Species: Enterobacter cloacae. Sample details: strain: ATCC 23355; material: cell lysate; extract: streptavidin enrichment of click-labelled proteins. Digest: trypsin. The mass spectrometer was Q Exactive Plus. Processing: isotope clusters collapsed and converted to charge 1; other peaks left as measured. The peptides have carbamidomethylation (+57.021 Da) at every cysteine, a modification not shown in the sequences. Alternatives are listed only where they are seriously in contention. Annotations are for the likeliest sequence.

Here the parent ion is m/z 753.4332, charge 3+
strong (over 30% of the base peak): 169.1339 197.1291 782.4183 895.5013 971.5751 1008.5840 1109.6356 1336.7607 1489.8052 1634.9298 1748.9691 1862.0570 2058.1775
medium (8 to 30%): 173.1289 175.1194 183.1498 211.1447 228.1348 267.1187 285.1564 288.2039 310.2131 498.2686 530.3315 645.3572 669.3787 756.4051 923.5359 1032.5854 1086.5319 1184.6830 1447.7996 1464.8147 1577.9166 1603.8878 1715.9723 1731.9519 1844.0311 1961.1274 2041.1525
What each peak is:
mz,ion
169.1339,int PV-CO
173.1289,a2
175.1194,y1
197.1291,int PV
228.1348,int LN
285.1564,int LNG
288.2039,y2
310.2131,int PVL
530.3315,y4
645.3572,y5
782.4183,y6
895.5013,y7
1008.5840,y8
1109.6356,y9
1336.7607,y11
1447.7996,y12-NH3
1464.8147,y12
1577.9166,y13
1634.9298,y14
1731.9519,y15-NH3
1748.9691,y15
1844.0311,y16-H2O
1862.0570,y16
1961.1274,y17
2041.1525,y18-NH3
2058.1775,y18
Candidates: {"LSPVLNGLQNLTLLHDLELR": 0.99}
Modified residues: none
Precursor error: -0.7 ppm
Share of listed intensity explained: 80%
Bonds covered: 16 of 19
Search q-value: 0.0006
Observed mass: 2257.278 Da